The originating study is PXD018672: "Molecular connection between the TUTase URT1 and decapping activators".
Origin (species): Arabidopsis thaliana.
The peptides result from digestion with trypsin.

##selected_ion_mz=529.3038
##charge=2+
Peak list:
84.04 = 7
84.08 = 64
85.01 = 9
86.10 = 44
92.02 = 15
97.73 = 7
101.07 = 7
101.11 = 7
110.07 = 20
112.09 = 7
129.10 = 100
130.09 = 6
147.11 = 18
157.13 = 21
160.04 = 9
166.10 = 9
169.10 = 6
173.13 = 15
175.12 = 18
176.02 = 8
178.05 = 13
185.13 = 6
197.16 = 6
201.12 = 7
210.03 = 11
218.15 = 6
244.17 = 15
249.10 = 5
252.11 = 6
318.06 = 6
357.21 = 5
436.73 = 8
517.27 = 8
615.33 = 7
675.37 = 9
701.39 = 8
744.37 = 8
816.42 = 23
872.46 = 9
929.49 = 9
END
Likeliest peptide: KIDALSSPAR (0.99)
Mods: none
Formula: C45H80N14O15
Precursor error: +0.3 ppm
Explained intensity: 34%
Bonds covered: 5 of 9
Observed mass: 1056.593 Da
Residues whose order the peaks leave open: A4-L5, S6-A9
Peak identities: 175.12 [y1], 517.27 [y5], 701.39 [y7], 816.42 [y8], 929.49 [y9], 357.21 [b3], 101.11 [a1], 84.08 [imm(K-NH3)], 86.10 [imm(L/I)], 112.09 [imm(R-NH3)]